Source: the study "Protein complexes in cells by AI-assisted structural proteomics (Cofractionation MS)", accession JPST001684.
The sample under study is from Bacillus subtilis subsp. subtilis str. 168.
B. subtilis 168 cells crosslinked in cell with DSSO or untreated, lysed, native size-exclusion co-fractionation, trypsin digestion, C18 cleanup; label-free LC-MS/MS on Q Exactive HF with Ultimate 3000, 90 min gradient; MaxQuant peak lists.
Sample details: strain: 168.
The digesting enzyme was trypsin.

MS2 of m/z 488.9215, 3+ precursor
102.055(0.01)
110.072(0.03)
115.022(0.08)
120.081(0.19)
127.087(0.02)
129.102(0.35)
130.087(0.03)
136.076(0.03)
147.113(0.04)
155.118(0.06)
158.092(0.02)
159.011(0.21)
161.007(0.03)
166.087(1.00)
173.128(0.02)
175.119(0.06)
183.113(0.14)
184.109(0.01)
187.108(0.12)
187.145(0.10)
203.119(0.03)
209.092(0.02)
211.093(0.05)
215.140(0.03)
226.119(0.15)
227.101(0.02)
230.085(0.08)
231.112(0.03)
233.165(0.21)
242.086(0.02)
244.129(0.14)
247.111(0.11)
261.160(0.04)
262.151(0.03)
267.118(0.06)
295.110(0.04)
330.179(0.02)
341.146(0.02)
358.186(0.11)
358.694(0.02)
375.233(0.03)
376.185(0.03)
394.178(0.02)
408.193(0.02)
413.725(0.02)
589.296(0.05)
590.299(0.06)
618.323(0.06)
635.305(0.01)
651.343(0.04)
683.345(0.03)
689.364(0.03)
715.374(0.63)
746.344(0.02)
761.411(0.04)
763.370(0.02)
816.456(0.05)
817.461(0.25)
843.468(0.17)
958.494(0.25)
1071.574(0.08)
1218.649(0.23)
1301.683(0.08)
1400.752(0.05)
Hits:
1) VM(+15.99)FIDKPENLSR (prob. 99%)
Mods: oxidation on M2 | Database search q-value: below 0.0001 | Measured neutral mass: 1463.743 Da
Ions assigned: 715.374 is y6 | 958.494 is y8 | 1218.649 is y10 | 120.081 is imm. F | 843.468 is y7 | 183.113 is b2-64 | 358.186 is y6^2+ | 247.111 is b2 | 1071.574 is y9 | 1301.683 is y11-64 | 618.323 is y5 | 175.119 is y1 | 651.343 is y11-64^2+ | 376.185 is FID internal | 262.151 is y2 | 683.345 is y11^2+ | 375.233 is y3 | 408.193 is M(+15.99)FI internal | 158.092 is y1-17 | 341.146 is PEN internal | 413.725 is y7-17^2+ | 330.179 is b3-64 | 394.178 is b3 | 102.055 is imm. E